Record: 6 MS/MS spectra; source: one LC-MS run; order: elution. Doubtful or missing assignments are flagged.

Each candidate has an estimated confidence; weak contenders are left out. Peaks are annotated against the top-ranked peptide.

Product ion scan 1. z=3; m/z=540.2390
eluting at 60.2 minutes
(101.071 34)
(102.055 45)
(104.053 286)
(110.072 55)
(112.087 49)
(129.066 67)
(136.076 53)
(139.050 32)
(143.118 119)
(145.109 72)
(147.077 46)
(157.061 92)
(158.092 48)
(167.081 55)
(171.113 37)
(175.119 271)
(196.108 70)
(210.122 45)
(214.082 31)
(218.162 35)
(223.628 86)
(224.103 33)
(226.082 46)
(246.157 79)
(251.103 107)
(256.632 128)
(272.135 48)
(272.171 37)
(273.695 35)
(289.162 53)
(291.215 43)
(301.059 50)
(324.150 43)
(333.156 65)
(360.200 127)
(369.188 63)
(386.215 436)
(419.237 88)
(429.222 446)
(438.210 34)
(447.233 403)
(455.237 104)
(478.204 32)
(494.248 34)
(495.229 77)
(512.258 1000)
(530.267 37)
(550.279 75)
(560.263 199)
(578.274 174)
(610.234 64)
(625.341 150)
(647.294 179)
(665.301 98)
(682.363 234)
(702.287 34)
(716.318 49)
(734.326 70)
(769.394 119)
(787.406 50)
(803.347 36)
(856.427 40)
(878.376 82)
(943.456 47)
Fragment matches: y1 = 175.12 | y2 = 289.16 | y3 = 386.22 | y5 = 610.23 | b1 = 246.16 | b2 = 360.20 | b3 = 447.23 | b4 = 578.27 | b5 = 665.30 | y1-NH3 = 158.09 | y2-NH3 = 272.14 | y3-NH3 = 369.19 | y4-H3PO4 = 455.24 | y5-H3PO4 = 512.26 | y5-H3PO4++ = 256.63 | y6-H3PO4 = 625.34 | y7-H3PO4 = 682.36 | y8-H3PO4 = 769.39 | y9-H3PO4 = 856.43 | y10-H3PO4 = 943.46 | b3-H2O = 429.22 | b4-H2O = 560.26 | b5-H2O = 647.29 | b6-H2O = 734.33 | b8-H2O = 878.38 | a1 = 218.16 | a3 = 419.24 | a4 = 550.28 | int GL-CO = 143.12 | int GL = 171.11 | immonium M = 104.05 | immonium R-NH3 = 112.09 | whole tag = 145.11
Sequence: [iTRAQ4plex]-TNSMSSSGLGS[Phospho]PNR
Estimated confidence: 99%

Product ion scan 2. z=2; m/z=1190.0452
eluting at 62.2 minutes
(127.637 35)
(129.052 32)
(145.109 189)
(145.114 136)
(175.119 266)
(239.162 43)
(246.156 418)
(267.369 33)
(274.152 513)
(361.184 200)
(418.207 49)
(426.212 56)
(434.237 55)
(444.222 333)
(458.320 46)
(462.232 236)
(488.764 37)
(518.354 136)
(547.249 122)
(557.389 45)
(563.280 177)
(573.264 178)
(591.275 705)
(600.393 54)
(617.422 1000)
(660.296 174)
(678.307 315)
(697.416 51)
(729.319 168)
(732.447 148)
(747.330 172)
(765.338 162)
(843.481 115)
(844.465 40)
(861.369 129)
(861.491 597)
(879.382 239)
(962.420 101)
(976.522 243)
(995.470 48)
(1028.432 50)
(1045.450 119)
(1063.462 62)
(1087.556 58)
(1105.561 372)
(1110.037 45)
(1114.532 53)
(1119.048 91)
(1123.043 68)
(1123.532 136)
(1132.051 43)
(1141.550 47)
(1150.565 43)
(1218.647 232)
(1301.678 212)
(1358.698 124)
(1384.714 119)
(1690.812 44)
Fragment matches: y1 = 175.12 | y2 = 246.16 | y3 = 518.35 | y4 = 617.42 | y5 = 732.45 | y6 = 861.49 | y7 = 976.52 | y8 = 1105.56 | y9 = 1218.65 | b1 = 274.15 | b2 = 361.18 | b3 = 462.23 | b4 = 591.28 | b5 = 678.31 | b6 = 765.34 | b7 = 879.38 | y4-NH3 = 600.39 | y6-H2O = 843.48 | y6-NH3 = 844.47 | y8-H2O = 1087.56 | y10-H3PO4 = 1301.68 | b3-H2O = 444.22 | b4-H2O = 573.26 | b5-H2O = 660.30 | b6-H2O = 747.33 | b7-H2O = 861.37 | b8-H2O = 962.42 | b9-H3PO4 = 1063.46 | a3 = 434.24 | a4 = 563.28 | whole tag = 145.11
Sequence: [iTRAQ4plex]-ESTESSNTT[Phospho]IEDEDVK[iTRAQ4plex]AR
Estimated confidence: 80%
Could also be: [iTRAQ4plex]-ESTESSNT[Phospho]TIEDEDVK[iTRAQ4plex]AR, probability 20%
The doubt is over which residue is modified.

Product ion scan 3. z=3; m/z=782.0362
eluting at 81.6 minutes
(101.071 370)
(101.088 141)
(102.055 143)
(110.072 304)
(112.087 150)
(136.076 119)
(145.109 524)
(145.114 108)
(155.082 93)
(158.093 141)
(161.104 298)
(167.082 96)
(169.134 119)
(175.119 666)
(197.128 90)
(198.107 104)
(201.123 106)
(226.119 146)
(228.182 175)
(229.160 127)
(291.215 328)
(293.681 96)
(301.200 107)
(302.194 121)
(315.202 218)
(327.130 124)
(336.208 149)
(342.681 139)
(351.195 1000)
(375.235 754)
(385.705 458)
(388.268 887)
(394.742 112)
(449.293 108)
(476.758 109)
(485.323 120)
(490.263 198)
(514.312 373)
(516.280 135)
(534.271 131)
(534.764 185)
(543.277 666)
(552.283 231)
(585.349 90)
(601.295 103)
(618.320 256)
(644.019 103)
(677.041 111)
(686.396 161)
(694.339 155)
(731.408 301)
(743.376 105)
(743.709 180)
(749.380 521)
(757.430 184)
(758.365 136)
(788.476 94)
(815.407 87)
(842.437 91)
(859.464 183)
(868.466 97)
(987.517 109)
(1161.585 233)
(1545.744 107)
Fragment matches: y1 = 175.12 | y3 = 375.24 | y4 = 490.26 | y5 = 618.32 | y6 = 731.41 | y7 = 859.46 | y8 = 987.52 | y10 = 1161.59 | b2++ = 229.16 | b3++ = 293.68 | b4++ = 351.20 | y1-NH3 = 158.09 | y5-NH3 = 601.30 | y7-NH3 = 842.44 | y14-H3PO4 = 1545.74 | b4-NH3++ = 342.68 | b5-H3PO4++ = 385.71 | b8-H3PO4++ = 543.28 | b11-H3PO4++ = 694.34 | b12-H3PO4++ = 758.37 | precursor-H3PO4+++ = 749.38 | int LS = 201.12 | immonium Q = 101.07 | immonium E = 102.06 | immonium R-NH3 = 112.09 | whole tag = 145.11
Sequence: [iTRAQ4plex]-RREDS[Phospho]LSDSSQQLQDSLR
Estimated confidence: 95%

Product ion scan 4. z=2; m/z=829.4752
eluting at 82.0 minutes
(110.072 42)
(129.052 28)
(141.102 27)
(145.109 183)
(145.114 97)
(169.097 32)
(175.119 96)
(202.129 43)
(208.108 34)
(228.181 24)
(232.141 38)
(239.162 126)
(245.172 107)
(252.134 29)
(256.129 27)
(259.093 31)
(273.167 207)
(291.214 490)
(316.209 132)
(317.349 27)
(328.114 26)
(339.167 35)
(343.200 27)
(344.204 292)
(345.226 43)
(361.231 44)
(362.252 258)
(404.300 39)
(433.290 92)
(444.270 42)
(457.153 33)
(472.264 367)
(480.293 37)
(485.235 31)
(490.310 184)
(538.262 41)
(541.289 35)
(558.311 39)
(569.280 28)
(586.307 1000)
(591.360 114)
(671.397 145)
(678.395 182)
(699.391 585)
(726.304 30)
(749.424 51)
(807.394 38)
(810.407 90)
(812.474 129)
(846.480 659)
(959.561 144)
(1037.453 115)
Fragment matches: y1 = 291.21 | y2 = 362.25 | y3 = 433.29 | y4 = 490.31 | y5 = 591.36 | y6 = 678.40 | y7 = 749.42 | y8 = 846.48 | y9 = 959.56 | b1 = 202.13 | b2 = 273.17 | b3 = 344.20 | b4 = 472.26 | b5 = 586.31 | b6 = 699.39 | b7 = 812.47 | y2-NH3 = 345.23 | b5-NH3 = 569.28 | a2 = 245.17 | a3 = 316.21 | a4 = 444.27 | a5 = 558.31 | a6 = 671.40 | int PA-CO = 141.10 | int PA = 169.10 | int PAS = 256.13 | int PASTGA = 485.24 | whole tag = 145.11
Sequence: [iTRAQ4plex]-GAAQNIIPASTGAAK[iTRAQ4plex]
Estimated confidence: 99%

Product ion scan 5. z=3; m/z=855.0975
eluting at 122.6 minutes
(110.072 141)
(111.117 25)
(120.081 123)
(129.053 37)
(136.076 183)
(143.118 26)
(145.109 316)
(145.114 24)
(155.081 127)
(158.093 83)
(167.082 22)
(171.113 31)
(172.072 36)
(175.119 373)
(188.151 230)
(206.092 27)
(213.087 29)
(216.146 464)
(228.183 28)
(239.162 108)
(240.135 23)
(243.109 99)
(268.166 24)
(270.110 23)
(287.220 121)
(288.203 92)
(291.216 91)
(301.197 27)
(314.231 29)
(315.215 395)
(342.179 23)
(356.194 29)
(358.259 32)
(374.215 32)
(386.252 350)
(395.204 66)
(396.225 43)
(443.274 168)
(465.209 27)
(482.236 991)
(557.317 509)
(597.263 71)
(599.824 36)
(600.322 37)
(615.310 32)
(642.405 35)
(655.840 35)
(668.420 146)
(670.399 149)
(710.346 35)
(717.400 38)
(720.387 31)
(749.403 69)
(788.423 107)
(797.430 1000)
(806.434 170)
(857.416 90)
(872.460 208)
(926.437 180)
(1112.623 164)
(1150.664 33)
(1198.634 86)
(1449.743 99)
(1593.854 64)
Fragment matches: y1 = 175.12 | y3 = 395.20 | y4 = 482.24 | y5 = 597.26 | y6 = 710.35 | y7 = 857.42 | b1 = 216.15 | b2 = 315.22 | b3 = 386.25 | b4 = 443.27 | b5 = 557.32 | b6 = 670.40 | b8 = 872.46 | y1-NH3 = 158.09 | y4-NH3 = 465.21 | y8-H3PO4 = 926.44 | y9-H3PO4 = 1198.63 | y9-H3PO4++ = 599.82 | y11-H3PO4++ = 720.39 | y13-H3PO4 = 1593.85 | y13-H3PO4++ = 797.43 | a1 = 188.15 | a2 = 287.22 | a3 = 358.26 | a6 = 642.41 | int VA-CO = 143.12 | int PG = 155.08 | int VA = 171.11 | int GN = 172.07 | int DP = 213.09 | int AGN = 243.11 | int PGL = 268.17 | int DPG = 270.11 | int VAGN = 342.18 | int AGNI = 356.19 | int PGLQ = 396.23 | int PGLQK[iTRAQ4plex] = 668.42 | immonium F = 120.08 | immonium Y = 136.08 | whole tag = 145.11 | y9-H3PO4++ isotope = 600.32
Sequence: [iTRAQ4plex]-AVAGNISDPGLQK[iTRAQ4plex]S[Phospho]FLDSGYR
Estimated confidence: 99%

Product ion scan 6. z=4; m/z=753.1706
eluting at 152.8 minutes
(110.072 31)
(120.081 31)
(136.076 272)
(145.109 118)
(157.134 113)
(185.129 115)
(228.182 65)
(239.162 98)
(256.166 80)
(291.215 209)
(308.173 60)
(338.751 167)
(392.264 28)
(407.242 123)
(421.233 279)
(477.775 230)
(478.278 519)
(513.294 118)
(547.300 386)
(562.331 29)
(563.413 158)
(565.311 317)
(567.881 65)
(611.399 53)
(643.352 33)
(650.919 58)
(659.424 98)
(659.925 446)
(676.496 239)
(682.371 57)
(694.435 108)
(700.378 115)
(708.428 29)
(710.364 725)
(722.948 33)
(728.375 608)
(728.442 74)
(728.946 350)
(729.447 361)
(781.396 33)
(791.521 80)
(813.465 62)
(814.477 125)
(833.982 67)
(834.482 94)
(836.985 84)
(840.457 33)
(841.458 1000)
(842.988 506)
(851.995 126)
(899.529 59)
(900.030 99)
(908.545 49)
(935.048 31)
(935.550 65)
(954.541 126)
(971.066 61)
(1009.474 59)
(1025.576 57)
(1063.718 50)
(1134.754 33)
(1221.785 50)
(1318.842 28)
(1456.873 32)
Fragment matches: y1 = 291.22 | y2 = 563.41 | y3 = 676.50 | y3++ = 338.75 | y4 = 791.52 | y5 = 1063.72 | y6 = 1134.75 | y6++ = 567.88 | y7 = 1221.79 | y7++ = 611.40 | y8 = 1318.84 | y8++ = 659.93 | b1 = 308.17 | b2 = 407.24 | b3 = 478.28 | b4 = 565.31 | b5 = 728.38 | b6 = 841.46 | b7 = 954.54 | b8 = 1025.58 | y8-H2O++ = 650.92 | y9-H3PO4++ = 694.44 | y13-H3PO4++ = 852.00 | y14-H3PO4++ = 908.55 | b4-H2O = 547.30 | b5-H2O = 710.36 | a5 = 700.38 | a6 = 813.47 | int LA-CO = 157.13 | int LA = 185.13 | int LAA = 256.17 | int PSAK[iTRAQ4plex]D = 643.35 | immonium Y = 136.08 | whole tag = 145.11
Sequence: [iTRAQ4plex]-YVASYLLAALGGNSS[Phospho]PSAK[iTRAQ4plex]DIK[iTRAQ4plex]K[iTRAQ4plex]
Estimated confidence: 95%

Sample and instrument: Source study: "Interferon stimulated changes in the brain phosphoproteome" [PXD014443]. The sample was sourced from Mus musculus. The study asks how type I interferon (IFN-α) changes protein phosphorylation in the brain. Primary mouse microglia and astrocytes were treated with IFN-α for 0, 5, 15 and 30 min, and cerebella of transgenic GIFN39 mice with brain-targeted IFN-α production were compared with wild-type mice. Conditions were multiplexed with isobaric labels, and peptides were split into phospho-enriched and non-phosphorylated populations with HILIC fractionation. Protein cleavage by trypsin. Analysis was carried out on Q Exactive.